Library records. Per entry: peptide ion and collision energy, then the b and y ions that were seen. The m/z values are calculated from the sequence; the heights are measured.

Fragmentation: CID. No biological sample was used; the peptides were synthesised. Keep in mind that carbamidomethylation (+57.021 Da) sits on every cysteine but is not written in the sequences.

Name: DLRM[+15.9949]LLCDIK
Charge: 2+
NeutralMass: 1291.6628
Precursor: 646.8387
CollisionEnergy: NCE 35
mz: [260.197,517.244,535.254,589.325,758.423,918.454,1033.480,1146.565]
I: [285,48,48,999,95,119,642,119]
annotation: ["y2","b8^2+","y4","y9^2+","b6","b7","b8","b9"]

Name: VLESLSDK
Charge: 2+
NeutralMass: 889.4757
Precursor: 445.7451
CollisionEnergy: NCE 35
mz: [213.160,342.202,349.172,396.211,462.256,542.318,549.288,678.330,791.415]
I: [310,50,40,20,20,20,150,999,80]
annotation: ["b2","b3","y3","y7^2+","y4","b5","y5","y6","y7"]

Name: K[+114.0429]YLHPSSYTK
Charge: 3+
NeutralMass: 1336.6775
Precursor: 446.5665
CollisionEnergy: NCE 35
mz: [147.113,328.679,341.674,406.208,410.203,411.224,420.722,466.745,498.256,519.293,545.769,548.277,585.288,596.293,656.351,682.341]
I: [10,100,609,30,90,10,999,60,40,40,20,90,40,60,160,140]
annotation: ["y1","b4^2+","y6^2+","b2","y7^2+","y3","b6^2+","y8^2+","y4","b3","b8^2+","y9^2+","y5","b9^2+","b4","y6"]

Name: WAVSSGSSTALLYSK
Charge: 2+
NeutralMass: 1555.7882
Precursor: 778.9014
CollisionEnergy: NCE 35
mz: [234.145,258.124,357.192,397.208,398.234,444.224,510.292,513.777,531.256,557.293,588.278,623.376,650.343,675.310,685.862,694.413,762.342,795.461,863.389,882.493,934.427,969.525,1026.547,1047.510,1113.579,1160.595,1200.611,1299.679,1323.658,1370.716,1410.690]
I: [50,200,190,300,40,60,240,20,70,10,30,150,150,40,10,110,60,110,20,210,40,180,569,110,420,180,999,440,110,40,20]
annotation: ["y2","b2","b3","y3","y7^2+","b4","y4","y10^2+","b5","y11^2+","b6","y5","y13^2+","b7","y14^2+","y6","b8","y7","b9","y8","b10","y9","y10","b11","y11","b12","y12","y13","b13","y14","b14"]